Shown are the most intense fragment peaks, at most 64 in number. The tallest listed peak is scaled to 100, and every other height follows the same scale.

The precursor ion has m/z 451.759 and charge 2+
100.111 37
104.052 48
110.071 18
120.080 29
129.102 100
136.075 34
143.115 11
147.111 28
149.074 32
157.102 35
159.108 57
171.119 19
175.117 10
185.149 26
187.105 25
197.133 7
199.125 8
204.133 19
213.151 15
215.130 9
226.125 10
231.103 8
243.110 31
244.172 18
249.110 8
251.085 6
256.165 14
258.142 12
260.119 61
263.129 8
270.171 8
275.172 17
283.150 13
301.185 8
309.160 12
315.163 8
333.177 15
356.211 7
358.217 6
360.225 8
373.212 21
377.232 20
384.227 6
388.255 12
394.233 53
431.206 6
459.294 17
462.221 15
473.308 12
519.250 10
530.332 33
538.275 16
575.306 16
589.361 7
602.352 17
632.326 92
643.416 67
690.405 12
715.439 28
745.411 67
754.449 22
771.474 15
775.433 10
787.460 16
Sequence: MQLAALQK
Chance of being right: 99%
Mods: none
Formula: C39H71N11O11S
Calculated monoisotopic mass: 901.5055 Da
Cleavages seen: 7 of 7
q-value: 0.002
Residues the ladder does not order: none
Labelled peaks:
100.111 37 none
104.052 48 immonium M
110.071 18 none
120.080 29 none
129.102 100 y1-H2O
136.075 34 none
143.115 11 none
147.111 28 y1
149.074 32 none
157.102 35 none
159.108 57 none
171.119 19 none
175.117 10 none
185.149 26 none
187.105 25 none
197.133 7 none
199.125 8 none
204.133 19 none
213.151 15 none
215.130 9 none
226.125 10 none
231.103 8 none
243.110 31 none
244.172 18 none
249.110 8 none
251.085 6 none
256.165 14 none
258.142 12 y2-NH3
260.119 61 none
263.129 8 none
270.171 8 none
275.172 17 y2
283.150 13 none
301.185 8 none
309.160 12 none
315.163 8 none
333.177 15 none
356.211 7 none
358.217 6 none
360.225 8 none
373.212 21 none
377.232 20 none
384.227 6 none
388.255 12 y3
394.233 53 none
431.206 6 none
459.294 17 y4
462.221 15 none
473.308 12 none
519.250 10 none
530.332 33 y5
538.275 16 none
575.306 16 none
589.361 7 none
602.352 17 none
632.326 92 none
643.416 67 y6
690.405 12 none
715.439 28 none
745.411 67 none
754.449 22 y7-NH3
771.474 15 y7
775.433 10 none
787.460 16 none

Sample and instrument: Derived from Heligmosomoides polygyrus bakeri. The sample: material: excretory-secretory products; time: L4 stage (6 days post infection). Proteins were cut into peptides with trypsin. Spectra from LTQ Orbitrap Elite.